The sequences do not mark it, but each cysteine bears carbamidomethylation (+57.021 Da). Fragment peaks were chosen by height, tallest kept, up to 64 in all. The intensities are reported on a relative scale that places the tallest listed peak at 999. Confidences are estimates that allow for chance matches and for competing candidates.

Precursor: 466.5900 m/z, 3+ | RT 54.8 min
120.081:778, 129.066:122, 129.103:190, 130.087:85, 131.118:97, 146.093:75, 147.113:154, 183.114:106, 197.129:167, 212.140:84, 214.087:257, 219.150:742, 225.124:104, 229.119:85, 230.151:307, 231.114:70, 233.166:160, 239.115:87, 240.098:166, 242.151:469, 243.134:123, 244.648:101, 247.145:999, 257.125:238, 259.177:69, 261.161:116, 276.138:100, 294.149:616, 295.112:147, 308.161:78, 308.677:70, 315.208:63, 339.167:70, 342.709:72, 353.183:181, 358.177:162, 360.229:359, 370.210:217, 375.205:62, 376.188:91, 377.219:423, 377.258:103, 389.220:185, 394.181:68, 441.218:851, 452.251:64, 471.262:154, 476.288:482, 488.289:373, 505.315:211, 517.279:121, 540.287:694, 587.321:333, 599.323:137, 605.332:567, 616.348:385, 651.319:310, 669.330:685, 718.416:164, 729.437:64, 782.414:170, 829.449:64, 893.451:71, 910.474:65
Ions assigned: {"120.081": "imm. F", "129.103": "y1-18", "130.087": "y1-17", "147.113": "y1", "219.150": "a2", "225.124": "int. LE-18", "229.119": "int. EV", "230.151": "y2-64", "233.166": "int. FL-28", "242.151": "int. LQ", "243.134": "int. LE", "247.145": "b2", "257.125": "int. QQ", "261.161": "int. FL", "276.138": "y2-18", "294.149": "y2", "295.112": "int. FM(ox)", "358.177": "int. EVF-18", "360.229": "b3", "370.210": "int. LQQ", "376.188": "int. EVF", "377.219": "y3-64", "389.220": "int. FLQ", "394.181": "int. VFM(ox)", "441.218": "y3", "471.262": "b4-17", "476.288": "y4-64", "488.289": "b4", "517.279": "int. FLQQ", "540.287": "y4", "599.323": "b5-17", "605.332": "y5-64", "616.348": "b5", "651.319": "y5-18", "669.330": "y5", "718.416": "y6-64", "729.437": "b6", "782.414": "y6", "893.451": "y7-17", "910.474": "y7"}
Leading candidate: VFLQQLEVFM(ox)K
Confidence: 99%
Mass error: +4.1 ppm
From protein: Betaine--homocysteine S-methyltransferase 1 (BHMT, Q93088)
Location: 140-150
Protein's organism: Homo sapiens
Neutral mass: 1396.748 Da

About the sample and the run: The biological material was derived from Homo sapiens. The enzyme used for digestion was trypsin. The method of fragmentation was HCD.